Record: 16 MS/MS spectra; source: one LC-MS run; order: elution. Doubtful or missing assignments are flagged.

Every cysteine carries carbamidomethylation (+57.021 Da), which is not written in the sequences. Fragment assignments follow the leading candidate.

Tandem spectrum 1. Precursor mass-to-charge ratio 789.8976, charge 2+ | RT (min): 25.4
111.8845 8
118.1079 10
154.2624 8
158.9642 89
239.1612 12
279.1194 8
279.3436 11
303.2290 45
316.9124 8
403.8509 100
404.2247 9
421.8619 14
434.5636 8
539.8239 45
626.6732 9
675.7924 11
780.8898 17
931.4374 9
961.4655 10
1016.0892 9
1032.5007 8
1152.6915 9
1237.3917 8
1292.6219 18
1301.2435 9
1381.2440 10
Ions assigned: 404.2247 [y4]; 780.8898 [precursor-H2O²⁺]; 961.4655 [y10]; 1032.5007 [y11]; 1292.6219 [y13]
Candidate sequences:
1. KGTPYAAQTAADSAAR (prob. 90%)
Formula: C66H107N21O24
Precursor mass error: +0.5 ppm
Source protein: Small ribosomal subunit protein uS11 (rpsK, P73298)
Protein positions: 58-73

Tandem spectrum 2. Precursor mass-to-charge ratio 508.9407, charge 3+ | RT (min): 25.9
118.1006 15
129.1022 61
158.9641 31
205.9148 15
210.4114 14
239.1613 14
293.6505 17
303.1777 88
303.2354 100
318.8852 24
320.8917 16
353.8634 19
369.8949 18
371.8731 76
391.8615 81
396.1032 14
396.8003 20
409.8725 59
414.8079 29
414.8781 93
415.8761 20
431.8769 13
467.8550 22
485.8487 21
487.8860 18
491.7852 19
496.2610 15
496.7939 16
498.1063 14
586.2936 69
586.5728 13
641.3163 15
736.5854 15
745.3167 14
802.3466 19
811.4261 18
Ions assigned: 293.6505 [y5²⁺]; 303.1777 [y2]; 586.2936 [y5]; 641.3163 [b5]; 811.4261 [b7]
Candidate sequences:
1. CRVPQLGKPADQR (prob. 90%)
Formula: C63H109N23O19S
Precursor mass error: +0.8 ppm
Source protein: Large ribosomal subunit protein bL17 (rplQ, P73296)
Protein positions: 5-17

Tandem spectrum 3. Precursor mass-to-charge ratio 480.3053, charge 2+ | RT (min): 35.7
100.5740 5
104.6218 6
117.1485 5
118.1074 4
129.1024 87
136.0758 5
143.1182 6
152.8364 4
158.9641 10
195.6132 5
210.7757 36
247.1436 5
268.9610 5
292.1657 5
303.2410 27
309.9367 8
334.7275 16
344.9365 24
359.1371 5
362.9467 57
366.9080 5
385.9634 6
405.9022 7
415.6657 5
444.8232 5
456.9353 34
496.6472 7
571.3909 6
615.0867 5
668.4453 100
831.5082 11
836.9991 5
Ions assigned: 136.0758 [immonium Y]; 292.1657 [b2]; 334.7275 [y6²⁺]; 571.3909 [y5]; 668.4453 [y6]; 831.5082 [y7]
Candidate sequences:
1. KYPALLVR (prob. 90%)
Formula: C46H78N12O10
Precursor mass error: -0.4 ppm
Source protein: Putative protease slr0021 (slr0021, Q55682)
Protein positions: 41-48

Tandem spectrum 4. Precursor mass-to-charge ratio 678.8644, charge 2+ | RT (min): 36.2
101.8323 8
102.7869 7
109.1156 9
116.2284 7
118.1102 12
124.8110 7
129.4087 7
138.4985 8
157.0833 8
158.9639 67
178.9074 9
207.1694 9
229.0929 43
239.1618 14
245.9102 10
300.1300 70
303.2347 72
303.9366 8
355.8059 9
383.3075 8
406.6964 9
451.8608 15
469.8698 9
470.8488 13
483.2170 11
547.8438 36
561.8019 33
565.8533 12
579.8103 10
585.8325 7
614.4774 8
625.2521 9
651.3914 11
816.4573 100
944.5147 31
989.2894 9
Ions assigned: 229.0929 [b2]; 300.1300 [b3]; 816.4573 [y8]; 944.5147 [y9]
Candidate sequences:
1. NNALQPTSGSLVR (prob. 90%)
Formula: C56H97N19O20
Precursor mass error: -1.1 ppm
Source protein: Chloroplast import-associated channel IAP75 (IAP75, P73472)
Protein positions: 675-687

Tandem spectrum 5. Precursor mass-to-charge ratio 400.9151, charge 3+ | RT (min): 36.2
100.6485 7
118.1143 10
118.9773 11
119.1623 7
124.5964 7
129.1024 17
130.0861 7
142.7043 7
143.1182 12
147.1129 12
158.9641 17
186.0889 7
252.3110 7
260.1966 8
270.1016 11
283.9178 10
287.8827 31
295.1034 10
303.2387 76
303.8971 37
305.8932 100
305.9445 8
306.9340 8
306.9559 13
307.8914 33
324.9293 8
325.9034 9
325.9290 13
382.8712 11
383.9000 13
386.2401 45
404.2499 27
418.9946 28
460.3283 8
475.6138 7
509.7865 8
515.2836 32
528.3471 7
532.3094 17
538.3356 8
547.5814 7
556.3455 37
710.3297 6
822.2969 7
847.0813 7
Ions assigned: 129.1024 [y1-H2O]; 130.0861 [y1-NH3]; 147.1129 [y1]; 260.1966 [y2]; 386.2401 [b4]; 404.2499 [y4]; 515.2836 [y5-NH3]; 528.3471 [a6]; 532.3094 [y5]; 538.3356 [b6-H2O]; 556.3455 [b6]
Candidate sequences:
1. KGSLIGIQGSLK (prob. 99%)
Formula: C53H97N15O16
Precursor mass error: -0.3 ppm
Source protein: Single-stranded DNA-binding protein 1 (ssb, Q55499)
Protein positions: 66-77

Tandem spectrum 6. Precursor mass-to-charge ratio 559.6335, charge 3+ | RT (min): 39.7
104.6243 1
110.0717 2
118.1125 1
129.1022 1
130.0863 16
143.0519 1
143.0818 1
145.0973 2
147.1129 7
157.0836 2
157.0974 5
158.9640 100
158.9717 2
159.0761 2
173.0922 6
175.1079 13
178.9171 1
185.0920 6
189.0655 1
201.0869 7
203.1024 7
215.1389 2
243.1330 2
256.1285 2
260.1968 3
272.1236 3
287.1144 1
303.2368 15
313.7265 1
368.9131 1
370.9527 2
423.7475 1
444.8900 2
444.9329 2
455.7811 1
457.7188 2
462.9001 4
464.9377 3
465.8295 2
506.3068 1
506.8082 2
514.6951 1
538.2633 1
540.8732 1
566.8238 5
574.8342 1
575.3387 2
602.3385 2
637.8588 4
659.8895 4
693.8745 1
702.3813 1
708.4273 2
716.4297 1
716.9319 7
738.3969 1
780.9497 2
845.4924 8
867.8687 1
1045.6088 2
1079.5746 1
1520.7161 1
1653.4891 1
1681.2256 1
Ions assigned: 110.0717 [immonium H]; 129.1022 [y1-H2O]; 130.0863 [y1-NH3]; 147.1129 [y1]; 175.1079 [a2]; 185.0920 [b2-H2O]; 203.1024 [b2]; 256.1285 [b3-H2O]; 260.1968 [y2]; 272.1236 [int. AEA]; 566.8238 [y10²⁺]; 602.3385 [y11²⁺]; 637.8588 [y12²⁺]; 693.8745 [y13-NH3²⁺]; 702.3813 [y13²⁺]; 708.4273 [y6]; 845.4924 [y7]; 1045.6088 [y9]
Candidate sequences:
1. TTAEAASTVHTSFILK (prob. 99%)
Formula: C74H121N19O25
Precursor mass error: +0.3 ppm
Source protein: Probable small ribosomal subunit protein cS23 (slr0923, Q55385)
Protein positions: 2-17

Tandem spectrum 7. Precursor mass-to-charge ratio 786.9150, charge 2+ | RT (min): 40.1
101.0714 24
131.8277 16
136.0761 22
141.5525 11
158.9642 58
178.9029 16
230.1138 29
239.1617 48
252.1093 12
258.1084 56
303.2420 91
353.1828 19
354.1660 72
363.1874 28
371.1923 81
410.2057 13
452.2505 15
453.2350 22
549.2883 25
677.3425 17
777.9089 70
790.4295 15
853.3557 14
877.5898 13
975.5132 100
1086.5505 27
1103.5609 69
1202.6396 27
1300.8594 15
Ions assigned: 101.0714 [a1]; 230.1138 [a2]; 258.1084 [b2]; 353.1828 [b3-H2O]; 354.1660 [b3-NH3]; 363.1874 [y3]; 371.1923 [b3]; 452.2505 [b4-H2O]; 453.2350 [b4-NH3]; 549.2883 [y5]; 677.3425 [y6]; 777.9089 [precursor-H2O²⁺]; 790.4295 [y7]; 975.5132 [y9]; 1086.5505 [y10-NH3]; 1103.5609 [y10]; 1202.6396 [y11]
Candidate sequences:
1. QELVQGQLQSVTDK (prob. 99%)
Formula: C66H113N19O25
Precursor mass error: -0.0 ppm
Source protein: Low-affinity Na(+)/H(+) antiporter NhaS1 (nhaS1, P73863)
Protein positions: 454-467

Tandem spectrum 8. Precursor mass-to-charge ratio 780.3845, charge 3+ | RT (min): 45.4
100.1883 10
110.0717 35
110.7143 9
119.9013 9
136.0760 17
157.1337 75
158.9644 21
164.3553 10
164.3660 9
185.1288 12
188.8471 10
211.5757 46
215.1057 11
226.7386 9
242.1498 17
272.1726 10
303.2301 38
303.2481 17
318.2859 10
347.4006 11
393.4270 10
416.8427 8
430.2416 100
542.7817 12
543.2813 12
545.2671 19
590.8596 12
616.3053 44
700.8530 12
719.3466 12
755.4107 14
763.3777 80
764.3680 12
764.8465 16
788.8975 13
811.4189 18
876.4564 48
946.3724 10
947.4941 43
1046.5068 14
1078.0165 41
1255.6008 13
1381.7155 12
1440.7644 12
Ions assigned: 110.0717 [immonium H]; 136.0760 [immonium Y]; 157.1337 [a2]; 185.1288 [b2]; 242.1498 [b3]; 430.2416 [y4]; 542.7817 [y10²⁺]; 543.2813 [y10²⁺ 13C]; 545.2671 [y5]; 616.3053 [y6]; 755.4107 [y14²⁺]; 763.3777 [y7]; 788.8975 [b14²⁺]; 876.4564 [y8]; 947.4941 [y9]; 1078.0165 [y19²⁺]; 1255.6008 [b11]; 1381.7155 [y13]
Candidate sequences:
1. ALGYM(ox)YDKPTVHALFADAPSR (prob. 99%)
Formula: C106H159N27O31S
Precursor mass error: -4.2 ppm
Source protein: Large ribosomal subunit protein bL17 (rplQ, P73296)
Protein positions: 66-86

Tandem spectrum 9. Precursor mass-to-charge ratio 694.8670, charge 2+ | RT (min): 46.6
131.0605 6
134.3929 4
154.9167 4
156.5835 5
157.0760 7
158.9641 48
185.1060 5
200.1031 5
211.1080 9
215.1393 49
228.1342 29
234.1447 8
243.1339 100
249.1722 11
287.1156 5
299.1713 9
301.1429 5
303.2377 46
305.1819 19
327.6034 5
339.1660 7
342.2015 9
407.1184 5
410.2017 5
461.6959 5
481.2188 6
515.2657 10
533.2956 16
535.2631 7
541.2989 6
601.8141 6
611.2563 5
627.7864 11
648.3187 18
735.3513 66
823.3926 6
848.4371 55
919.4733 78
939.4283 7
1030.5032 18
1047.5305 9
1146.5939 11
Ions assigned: 200.1031 [int. QA]; 215.1393 [a2]; 228.1342 [int. VQ]; 234.1447 [y2]; 243.1339 [b2]; 299.1713 [int. VQA]; 305.1819 [y3]; 342.2015 [b3]; 515.2657 [y10-H2O²⁺]; 533.2956 [y5]; 541.2989 [b5]; 648.3187 [y6]; 735.3513 [y7]; 848.4371 [y8]; 919.4733 [y9]; 1030.5032 [y10-NH3]; 1047.5305 [y10]; 1146.5939 [y11]
Candidate sequences:
1. LEVQAISDDIASK (prob. 99%)
Formula: C59H101N15O23
Precursor mass error: -0.0 ppm
Source protein: Cytochrome b6 (petB, Q57038)
Protein positions: 19-31

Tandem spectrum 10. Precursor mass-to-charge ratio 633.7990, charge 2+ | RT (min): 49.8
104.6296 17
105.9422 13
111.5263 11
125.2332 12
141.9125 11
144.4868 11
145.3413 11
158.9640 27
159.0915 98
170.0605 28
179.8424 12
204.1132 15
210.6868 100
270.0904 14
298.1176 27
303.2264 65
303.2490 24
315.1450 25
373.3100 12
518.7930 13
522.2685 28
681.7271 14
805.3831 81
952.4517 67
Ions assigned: 159.0915 [immonium W]; 298.1176 [b2-NH3]; 315.1450 [b2]; 522.2685 [y4]; 805.3831 [y7]; 952.4517 [y8]
Candidate sequences:
1. WQFPADSPYR (prob. 90%)
Formula: C60H79N15O16
Precursor mass error: +0.4 ppm
Source protein: Penicillin-binding protein 4 (pbp, P74200)
Protein positions: 114-123

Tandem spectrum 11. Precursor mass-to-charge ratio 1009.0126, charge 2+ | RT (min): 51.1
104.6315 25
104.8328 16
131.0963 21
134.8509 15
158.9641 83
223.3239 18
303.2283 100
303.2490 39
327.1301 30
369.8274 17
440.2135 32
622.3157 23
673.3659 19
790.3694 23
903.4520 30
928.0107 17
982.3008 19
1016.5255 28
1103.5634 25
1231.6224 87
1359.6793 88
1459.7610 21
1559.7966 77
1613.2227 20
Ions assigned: 327.1301 [b3-H2O]; 440.2135 [b4-H2O]; 790.3694 [y7]; 903.4520 [y8]; 1016.5255 [y9]; 1103.5634 [y10]; 1231.6224 [y12]; 1359.6793 [y13]; 1559.7966 [y15]
Candidate sequences:
1. EQSITVQGASILSEGEVNR (prob. 90%)
Formula: C83H141N25O33
Precursor mass error: -0.8 ppm
Source protein: Chaperone protein dnaK3 (dnaK3, P73098)
Protein positions: 491-509

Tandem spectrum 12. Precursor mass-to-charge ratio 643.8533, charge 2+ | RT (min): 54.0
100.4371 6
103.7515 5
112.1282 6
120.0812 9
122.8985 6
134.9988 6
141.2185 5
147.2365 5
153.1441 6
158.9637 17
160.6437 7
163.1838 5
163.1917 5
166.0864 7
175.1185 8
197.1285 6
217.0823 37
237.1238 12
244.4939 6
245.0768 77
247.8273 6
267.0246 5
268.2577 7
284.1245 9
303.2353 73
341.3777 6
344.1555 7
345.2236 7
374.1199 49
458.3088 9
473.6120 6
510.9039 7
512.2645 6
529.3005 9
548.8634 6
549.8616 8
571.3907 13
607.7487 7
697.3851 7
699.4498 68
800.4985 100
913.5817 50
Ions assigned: 175.1185 [y1]; 217.0823 [a2]; 245.0768 [b2]; 345.2236 [y3]; 374.1199 [b3]; 458.3088 [y4]; 571.3907 [y5]; 699.4498 [y7]; 800.4985 [y8]; 913.5817 [y9]
Candidate sequences:
1. DEELTGALIVAR (prob. 99%)
Formula: C55H95N15O20
Precursor mass error: +3.3 ppm
Source protein: Chaperonin GroEL 1 (groEL1, Q05972)
Protein positions: 434-445

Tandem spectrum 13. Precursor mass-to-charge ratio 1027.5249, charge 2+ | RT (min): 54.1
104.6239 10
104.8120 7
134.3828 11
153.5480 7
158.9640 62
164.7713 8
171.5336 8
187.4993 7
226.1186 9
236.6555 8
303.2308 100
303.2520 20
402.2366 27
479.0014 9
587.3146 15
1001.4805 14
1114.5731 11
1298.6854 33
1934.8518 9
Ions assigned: 226.1186 [b2]; 402.2366 [y4]; 587.3146 [y6]; 1001.4805 [y10]; 1114.5731 [y11]; 1298.6854 [y13]
Candidate sequences:
1. PQSESNIALLIDADNAPASK (prob. 90%)
Formula: C87H144N24O33
Precursor mass error: +1.2 ppm
Source protein: Slr1870 protein (slr1870, P73622)
Protein positions: 2-21

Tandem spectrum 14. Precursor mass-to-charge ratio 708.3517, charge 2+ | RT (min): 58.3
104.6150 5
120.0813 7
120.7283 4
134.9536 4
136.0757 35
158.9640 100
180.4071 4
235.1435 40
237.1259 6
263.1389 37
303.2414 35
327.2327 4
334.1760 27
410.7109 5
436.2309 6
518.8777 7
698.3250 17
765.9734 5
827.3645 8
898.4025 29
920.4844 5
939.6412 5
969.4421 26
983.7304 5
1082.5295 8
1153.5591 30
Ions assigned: 120.0813 [immonium F]; 136.0757 [immonium Y]; 235.1435 [a2]; 263.1389 [b2]; 334.1760 [b3]; 436.2309 [y3]; 698.3250 [y5]; 827.3645 [y6]; 898.4025 [y7]; 969.4421 [y8]; 1082.5295 [y9]; 1153.5591 [y10]
Candidate sequences:
1. YVALAAEFDNFR (prob. 99%)
Formula: C66H94N16O19
Precursor mass error: +0.5 ppm
Source protein: Protein GrpE (grpE, Q59978)
Protein positions: 100-111

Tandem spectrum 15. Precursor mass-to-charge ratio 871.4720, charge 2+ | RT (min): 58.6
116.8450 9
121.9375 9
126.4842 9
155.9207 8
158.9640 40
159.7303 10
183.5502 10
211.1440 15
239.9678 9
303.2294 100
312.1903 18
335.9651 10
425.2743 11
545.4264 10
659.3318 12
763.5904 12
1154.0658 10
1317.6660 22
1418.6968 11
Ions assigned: 211.1440 [b2]; 312.1903 [int. PLT]; 425.2743 [b4]; 659.3318 [y11²⁺]; 1317.6660 [y11]; 1418.6968 [y12]
Candidate sequences:
1. LPLTPEQEQLFGIEK (prob. 60%)

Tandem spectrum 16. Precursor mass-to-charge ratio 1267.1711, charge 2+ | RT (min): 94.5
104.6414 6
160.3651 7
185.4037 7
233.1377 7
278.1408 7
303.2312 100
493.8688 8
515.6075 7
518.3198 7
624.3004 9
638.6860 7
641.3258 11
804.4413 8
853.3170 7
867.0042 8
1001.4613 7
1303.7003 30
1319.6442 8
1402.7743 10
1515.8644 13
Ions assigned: 624.3004 [b6-NH3]; 641.3258 [b6]; 804.4413 [y8]; 1001.4613 [b9-NH3]; 1303.7003 [y13]; 1402.7743 [y14]; 1515.8644 [y15]
Candidate sequences:
1. ADNLNIYDVLVADTIVATATALEK (prob. 60%)

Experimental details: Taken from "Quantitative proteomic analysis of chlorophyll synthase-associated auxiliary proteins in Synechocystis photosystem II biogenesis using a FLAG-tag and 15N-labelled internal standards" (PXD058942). The sample was taken from Synechocystis sp. PCC 6803. The study examines how chlorophyll synthase (ChlG) associates with Ycf39 and the high-light-inducible proteins HliC and HliD during photosystem II biogenesis in Synechocystis. FLAG-tagged ChlG complexes were pulled down from thylakoid membranes and quantified by mass spectrometry against 15N-labelled artificial protein standards. The deposited runs are two replicate pulldowns from the HliC knock-out strain after a shift to high light. Sample conditions: strain: FLAG-ChlG/ΔchlG/ΔhliC; genotype: FLAG-tagged ChlG, chlG deletion, hliC knockout; material: thylakoid membranes; treatment: high light (300 µmol photons m-2 s-1); time: 2 h high light; medium: BG11; extract: anti-FLAG pulldown of FLAG-ChlG complexes. The digestion used trypsin. Note that the instrument was Q Exactive HF.